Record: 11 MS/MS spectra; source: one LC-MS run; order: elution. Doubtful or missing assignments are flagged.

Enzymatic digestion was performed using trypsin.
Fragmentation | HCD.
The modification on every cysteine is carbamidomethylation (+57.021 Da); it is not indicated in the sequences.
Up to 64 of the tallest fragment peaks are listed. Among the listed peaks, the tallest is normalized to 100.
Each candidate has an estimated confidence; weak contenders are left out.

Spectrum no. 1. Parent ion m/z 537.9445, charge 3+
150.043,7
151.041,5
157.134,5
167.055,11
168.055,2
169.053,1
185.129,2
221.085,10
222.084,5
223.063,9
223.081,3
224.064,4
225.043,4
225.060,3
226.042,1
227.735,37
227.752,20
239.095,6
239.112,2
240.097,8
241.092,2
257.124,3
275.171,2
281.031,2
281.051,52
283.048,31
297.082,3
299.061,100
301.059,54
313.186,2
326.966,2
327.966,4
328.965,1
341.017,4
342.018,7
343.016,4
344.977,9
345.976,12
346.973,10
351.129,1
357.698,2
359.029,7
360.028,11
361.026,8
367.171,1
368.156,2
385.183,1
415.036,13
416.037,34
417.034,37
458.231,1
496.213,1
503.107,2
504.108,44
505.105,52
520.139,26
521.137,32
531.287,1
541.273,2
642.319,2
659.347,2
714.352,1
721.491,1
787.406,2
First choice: ALQQQQQQQQQQK - 90%
Chemical formula: C65H110N24O24 | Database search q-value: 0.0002
Peaks accounted for: 275.171 is y2; 531.287 is y4; 659.347 is y5; 787.406 is y6; 458.231 is y7^2; 714.352 is y11^2; 185.129 is b2; 313.186 is b3; 642.319 is y5-17; 157.134 is a2

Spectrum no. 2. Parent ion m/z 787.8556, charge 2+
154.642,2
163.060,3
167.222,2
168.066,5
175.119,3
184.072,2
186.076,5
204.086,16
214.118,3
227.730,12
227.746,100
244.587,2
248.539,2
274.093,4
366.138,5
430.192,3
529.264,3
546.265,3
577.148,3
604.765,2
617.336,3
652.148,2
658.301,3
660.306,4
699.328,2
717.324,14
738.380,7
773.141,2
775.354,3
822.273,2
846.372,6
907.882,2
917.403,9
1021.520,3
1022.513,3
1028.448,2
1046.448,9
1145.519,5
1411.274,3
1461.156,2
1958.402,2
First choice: AAASEVEAEGGGGGGGGGGK - 90%
Chemical formula: C61H99N21O28 | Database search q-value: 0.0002
Peaks accounted for: 546.265 is y8; 660.306 is y10; 717.324 is y11; 846.372 is y12; 917.403 is y13; 1046.448 is y14; 1145.519 is y15; 214.118 is b3; 430.192 is b5; 529.264 is b6; 658.301 is b7; 1028.448 is y14-18

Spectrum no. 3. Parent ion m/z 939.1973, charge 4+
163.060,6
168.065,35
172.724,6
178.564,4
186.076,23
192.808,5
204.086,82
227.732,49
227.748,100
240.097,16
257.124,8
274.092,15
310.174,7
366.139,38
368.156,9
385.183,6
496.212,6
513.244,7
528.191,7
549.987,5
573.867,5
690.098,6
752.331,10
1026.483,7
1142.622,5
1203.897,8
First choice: QQQQQQQQQQQQQQQQQQQQQQQQEQLYK - 60%
Peaks accounted for: 310.174 is y2; 257.124 is b2; 385.183 is b3; 513.244 is b4; 240.097 is b2-17; 368.156 is b3-17; 496.212 is b4-17; 752.331 is b6-17

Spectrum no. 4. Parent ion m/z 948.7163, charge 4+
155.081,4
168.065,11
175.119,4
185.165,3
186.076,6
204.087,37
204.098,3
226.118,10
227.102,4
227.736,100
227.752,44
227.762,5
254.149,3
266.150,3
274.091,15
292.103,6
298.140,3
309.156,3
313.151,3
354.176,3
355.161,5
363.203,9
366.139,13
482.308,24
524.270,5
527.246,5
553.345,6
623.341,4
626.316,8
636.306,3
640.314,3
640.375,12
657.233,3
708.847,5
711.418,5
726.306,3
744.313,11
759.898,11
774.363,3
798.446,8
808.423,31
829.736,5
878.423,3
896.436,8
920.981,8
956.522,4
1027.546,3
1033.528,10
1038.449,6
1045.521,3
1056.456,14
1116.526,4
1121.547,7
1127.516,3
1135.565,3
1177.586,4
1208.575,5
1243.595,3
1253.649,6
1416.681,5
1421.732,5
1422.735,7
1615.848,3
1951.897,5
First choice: AETGAGEGAPSQPPTVEVASDPQPPPAPEASASASAPPLR - 90%
Chemical formula: C162H255N45O60 | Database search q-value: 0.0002
Peaks accounted for: 175.119 is y1; 482.308 is y4; 553.345 is y5; 640.375 is y6; 711.418 is y7; 798.446 is y8; 956.522 is y10; 1027.546 is y11; 1253.649 is y13; 1421.732 is y15; 759.898 is y16^2; 1615.848 is y17; 808.423 is y17^2; 920.981 is y19^2; 744.313 is b9; 1056.456 is b12; 1951.897 is b21; 623.341 is y6-17; 726.306 is b9-18; 1038.449 is b12-18; 226.118 is int(GAP); 266.150 is int(PPA); 298.140 is int(APE); 313.151 is int(PSQ); 355.161 is int(EGAP); 363.203 is int(PPPA); 524.270 is int(PPTVE); 1422.735 is y15 M+1

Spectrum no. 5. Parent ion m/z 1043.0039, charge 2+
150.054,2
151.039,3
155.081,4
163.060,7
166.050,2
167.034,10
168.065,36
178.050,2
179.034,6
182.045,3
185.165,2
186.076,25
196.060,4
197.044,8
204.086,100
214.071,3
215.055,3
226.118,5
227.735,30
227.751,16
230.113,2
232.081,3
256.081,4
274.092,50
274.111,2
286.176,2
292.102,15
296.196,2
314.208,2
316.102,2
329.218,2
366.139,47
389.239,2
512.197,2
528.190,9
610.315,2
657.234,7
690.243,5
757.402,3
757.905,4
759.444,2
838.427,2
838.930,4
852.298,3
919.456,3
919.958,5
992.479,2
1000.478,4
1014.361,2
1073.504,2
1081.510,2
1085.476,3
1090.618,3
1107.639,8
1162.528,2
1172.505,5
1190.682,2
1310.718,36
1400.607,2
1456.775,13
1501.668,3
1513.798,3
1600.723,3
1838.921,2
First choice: ATAIQVTDISGGCGAMYEIK - 90%
Chemical formula: C88H145N23O31S2 | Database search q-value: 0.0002
Peaks accounted for: 389.239 is y3; 1085.476 is y10; 1172.505 is y11; 1400.607 is y13; 1501.668 is y14; 1600.723 is y15; 155.081 is b2-18; 226.118 is b3-18

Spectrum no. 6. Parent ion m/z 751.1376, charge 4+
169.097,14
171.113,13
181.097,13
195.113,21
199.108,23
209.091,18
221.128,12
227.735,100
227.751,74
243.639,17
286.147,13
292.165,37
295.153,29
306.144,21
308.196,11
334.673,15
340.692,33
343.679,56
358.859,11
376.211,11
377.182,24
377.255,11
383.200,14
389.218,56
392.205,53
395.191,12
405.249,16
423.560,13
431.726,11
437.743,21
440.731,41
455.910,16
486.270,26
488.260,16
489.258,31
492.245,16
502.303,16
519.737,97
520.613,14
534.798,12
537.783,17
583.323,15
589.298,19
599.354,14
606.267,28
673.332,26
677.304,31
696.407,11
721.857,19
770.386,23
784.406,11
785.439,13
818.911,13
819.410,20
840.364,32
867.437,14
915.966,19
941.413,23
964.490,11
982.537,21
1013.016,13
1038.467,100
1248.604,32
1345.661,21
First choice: EPPAPPPPPPPPPPPPPPPLPTYASCSPR - 99%
Chemical formula: C142H209N33O37S | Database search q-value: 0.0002
Peaks accounted for: 606.267 is y5; 677.304 is y6; 840.364 is y7; 941.413 is y8; 1038.467 is y9; 519.737 is y9^2; 1248.604 is y11; 1345.661 is y12; 673.332 is y12^2; 721.857 is y13^2; 770.386 is y14^2; 818.911 is y15^2; 867.437 is y16^2; 915.966 is y17^2; 964.490 is y18^2; 1013.016 is y19^2; 395.191 is b4; 492.245 is b5; 589.298 is b6; 209.091 is b2-18; 306.144 is b3-18; 377.182 is b4-18; 199.108 is a2; 292.165 is int(PPP); 308.196 is int(PPL); 389.218 is int(PPPP); 405.249 is int(PPPL); 486.270 is int(PPPPP); 502.303 is int(PPPPL); 583.323 is int(PPPPPP); 599.354 is int(PPPPPL); 819.410 is y15^2 M+1

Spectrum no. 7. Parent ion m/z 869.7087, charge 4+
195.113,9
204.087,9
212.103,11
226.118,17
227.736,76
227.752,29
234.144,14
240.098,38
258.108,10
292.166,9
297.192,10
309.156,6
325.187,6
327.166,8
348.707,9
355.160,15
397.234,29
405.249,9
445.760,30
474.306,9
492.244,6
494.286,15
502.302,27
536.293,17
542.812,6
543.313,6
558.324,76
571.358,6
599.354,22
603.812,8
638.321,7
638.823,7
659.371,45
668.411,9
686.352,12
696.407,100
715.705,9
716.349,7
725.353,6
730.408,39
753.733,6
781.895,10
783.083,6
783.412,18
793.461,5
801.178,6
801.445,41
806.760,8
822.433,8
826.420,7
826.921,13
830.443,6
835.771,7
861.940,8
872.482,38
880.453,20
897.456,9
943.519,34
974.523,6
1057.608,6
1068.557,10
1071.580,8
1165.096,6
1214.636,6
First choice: (+42.01)-SQPPPPPPLPPPPPPPEAPQTSSSLAAAATPGGLSK - 90%
Chemical formula: C158H247N39O49 | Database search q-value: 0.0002
Peaks accounted for: 234.144 is y2; 558.324 is y6; 659.371 is y7; 730.408 is y8; 801.445 is y9; 872.482 is y10; 943.519 is y11; 822.433 is y18^2; 1165.096 is y25^2; 258.108 is b2; 355.160 is b3; 240.098 is b2-18; 725.353 is b7-18; 327.166 is a3; 212.103 is int(PGG); 292.166 is int(PPP); 325.187 is int(PGGL); 405.249 is int(PPPL); 492.244 is int(PPPEA); 502.302 is int(PPPPL); 599.354 is int(PPPPPL)

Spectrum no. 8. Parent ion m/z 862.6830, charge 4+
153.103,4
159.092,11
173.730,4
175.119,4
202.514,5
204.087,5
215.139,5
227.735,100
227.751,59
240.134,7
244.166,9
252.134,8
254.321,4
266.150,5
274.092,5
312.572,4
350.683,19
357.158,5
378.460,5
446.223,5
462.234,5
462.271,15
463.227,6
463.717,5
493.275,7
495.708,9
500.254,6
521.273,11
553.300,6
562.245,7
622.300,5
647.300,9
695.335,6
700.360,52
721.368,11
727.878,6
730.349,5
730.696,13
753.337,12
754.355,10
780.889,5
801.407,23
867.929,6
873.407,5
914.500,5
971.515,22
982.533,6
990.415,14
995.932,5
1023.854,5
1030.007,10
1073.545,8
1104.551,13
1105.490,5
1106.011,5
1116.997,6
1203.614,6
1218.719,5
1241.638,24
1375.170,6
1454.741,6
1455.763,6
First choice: GAMPPAPVPPGTPAPPGPAAMMPDGTLGLTPPTTER - 90%
Chemical formula: C152H243N39O46S3 | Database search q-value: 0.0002
Peaks accounted for: 175.119 is y1; 700.360 is y6; 350.683 is y6^2; 801.407 is y7; 914.500 is y8; 971.515 is y9; 1454.741 is y14; 727.878 is y14^2; 357.158 is b4; 622.300 is b7; 721.368 is b8; 1073.545 is b12; 1241.638 is b14; 240.134 is int(PAA); 252.134 is int(PPG); 266.150 is int(PPA); 462.271 is int(PPAPV); 521.273 is int(PPGTPA)

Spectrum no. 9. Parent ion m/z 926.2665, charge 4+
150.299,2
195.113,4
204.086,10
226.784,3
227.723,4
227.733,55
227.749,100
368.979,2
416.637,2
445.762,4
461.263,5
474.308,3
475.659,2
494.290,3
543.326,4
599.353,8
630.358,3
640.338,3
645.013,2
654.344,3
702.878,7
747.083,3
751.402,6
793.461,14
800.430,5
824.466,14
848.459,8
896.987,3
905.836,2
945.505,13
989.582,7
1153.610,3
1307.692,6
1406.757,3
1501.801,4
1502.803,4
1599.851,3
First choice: PVPPPPPPPLPPPPPPLGAPPPPPPPGPPISTDAPSLR - 60%
Peaks accounted for: 543.326 is y5; 1153.610 is y11; 1307.692 is y13; 654.344 is y13^2; 702.878 is y14^2; 1501.801 is y15; 751.402 is y15^2; 848.459 is y17^2; 896.987 is y18^2; 945.505 is y19^2; 989.582 is b10; 640.338 is y6-18; 599.353 is int(PPPPPL); 1502.803 is y15 M+1

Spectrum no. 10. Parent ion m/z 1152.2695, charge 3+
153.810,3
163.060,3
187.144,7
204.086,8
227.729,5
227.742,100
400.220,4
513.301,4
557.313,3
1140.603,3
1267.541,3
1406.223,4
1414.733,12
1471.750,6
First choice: TLANLNPESSLFIIASKTFTTQETITNAETAK - 60%
Peaks accounted for: 1414.733 is y26^2; 1471.750 is y27^2; 400.220 is b4; 513.301 is b5; 1140.603 is b11; 1406.223 is y26-17^2; 187.144 is a2

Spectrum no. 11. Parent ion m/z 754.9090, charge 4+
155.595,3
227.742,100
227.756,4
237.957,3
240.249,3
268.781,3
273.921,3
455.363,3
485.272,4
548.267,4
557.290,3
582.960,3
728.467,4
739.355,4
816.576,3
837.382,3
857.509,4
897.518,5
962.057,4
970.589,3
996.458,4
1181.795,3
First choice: AHVTLGCAADVQPVQTGLDLLEILQQVK - 90%
Chemical formula: C132H222N36O42S | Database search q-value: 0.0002
Peaks accounted for: 728.467 is y6; 857.509 is y7; 970.589 is y8; 897.518 is y16^2; 739.355 is b7; 996.458 is b10; 548.267 is b11^2; 485.272 is y4-17